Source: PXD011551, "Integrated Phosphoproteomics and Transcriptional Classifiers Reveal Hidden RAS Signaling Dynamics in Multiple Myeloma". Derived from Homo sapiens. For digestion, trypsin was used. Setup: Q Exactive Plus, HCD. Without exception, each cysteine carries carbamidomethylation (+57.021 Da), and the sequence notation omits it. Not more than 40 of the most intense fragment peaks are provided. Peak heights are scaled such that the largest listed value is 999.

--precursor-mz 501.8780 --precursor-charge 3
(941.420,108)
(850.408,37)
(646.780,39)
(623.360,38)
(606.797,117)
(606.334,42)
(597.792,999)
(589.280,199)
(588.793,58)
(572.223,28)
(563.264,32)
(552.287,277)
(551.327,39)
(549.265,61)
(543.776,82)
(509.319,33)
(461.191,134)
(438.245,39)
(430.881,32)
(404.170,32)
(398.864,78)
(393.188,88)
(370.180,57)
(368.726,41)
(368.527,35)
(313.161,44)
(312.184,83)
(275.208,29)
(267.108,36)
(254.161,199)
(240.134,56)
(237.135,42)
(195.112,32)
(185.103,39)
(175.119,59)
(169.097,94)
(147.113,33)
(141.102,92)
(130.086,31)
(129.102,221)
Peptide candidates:
  IPRPSVS[Phospho]QGCS[Phospho]R, 85%
Molecular formula: C54H96N20O24P2S
Theoretical neutral mass: 1502.6102 Da
Precursor mass error: +1.3 ppm
Explained intensity: 8%
Backbone bonds with an ion: 2 of 11
Organism: Homo sapiens
Residues whose order the peaks leave open: I1-S5, V6-S11
Identified fragments: 461.191 y(4)-H3PO4+, 175.119 y(1)+, 646.780 y(11)-H3PO4++, 551.327 b(5)+, 404.170 y(3)-H3PO4+